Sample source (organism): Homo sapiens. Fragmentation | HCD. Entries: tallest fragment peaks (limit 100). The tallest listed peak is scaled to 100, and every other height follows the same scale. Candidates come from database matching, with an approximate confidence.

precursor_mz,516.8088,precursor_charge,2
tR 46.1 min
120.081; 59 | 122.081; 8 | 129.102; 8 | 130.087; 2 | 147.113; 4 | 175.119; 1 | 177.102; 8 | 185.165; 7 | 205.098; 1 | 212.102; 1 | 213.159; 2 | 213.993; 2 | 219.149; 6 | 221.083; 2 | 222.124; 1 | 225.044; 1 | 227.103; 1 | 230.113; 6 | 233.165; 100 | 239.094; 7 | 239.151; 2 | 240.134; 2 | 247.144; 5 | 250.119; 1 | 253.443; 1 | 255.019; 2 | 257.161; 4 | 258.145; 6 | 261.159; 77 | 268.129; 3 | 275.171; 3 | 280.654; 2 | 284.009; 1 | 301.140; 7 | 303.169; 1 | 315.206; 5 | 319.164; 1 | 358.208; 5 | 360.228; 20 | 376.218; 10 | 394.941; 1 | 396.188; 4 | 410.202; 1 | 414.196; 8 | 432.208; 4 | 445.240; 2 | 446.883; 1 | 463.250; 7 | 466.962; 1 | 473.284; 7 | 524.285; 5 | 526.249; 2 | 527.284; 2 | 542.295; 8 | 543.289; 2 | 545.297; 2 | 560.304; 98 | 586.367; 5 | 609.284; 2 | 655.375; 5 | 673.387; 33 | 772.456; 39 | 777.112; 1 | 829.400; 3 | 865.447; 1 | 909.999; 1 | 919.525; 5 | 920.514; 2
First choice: LFVLPSTQK
Confidence: 99%
PTMs: none | Molecular formula: C49H81N11O13 | Matched intensity: 83% | Bond coverage: 8 of 8 | Protein's organism: Homo sapiens | Order taken from the database: none
Peak assignments: {"147.113": "y1", "275.171": "y2", "376.218": "y3", "463.250": "y4", "560.304": "y5", "280.654": "y5++", "673.387": "y6", "772.456": "y7", "919.525": "y8", "261.159": "b2", "360.228": "b3", "129.102": "y1-H2O", "130.087": "y1-NH3", "257.161": "y2-H2O", "258.145": "y2-NH3", "358.208": "y3-H2O", "445.240": "y4-H2O", "542.295": "y5-H2O", "655.375": "y6-H2O", "233.165": "a2", "185.165": "VL-CO internal", "212.102": "TQ-H2O internal", "213.159": "VL internal", "219.149": "FV-CO internal", "230.113": "TQ internal", "247.144": "FV internal", "414.196": "PSTQ internal", "120.081": "imm(F)"}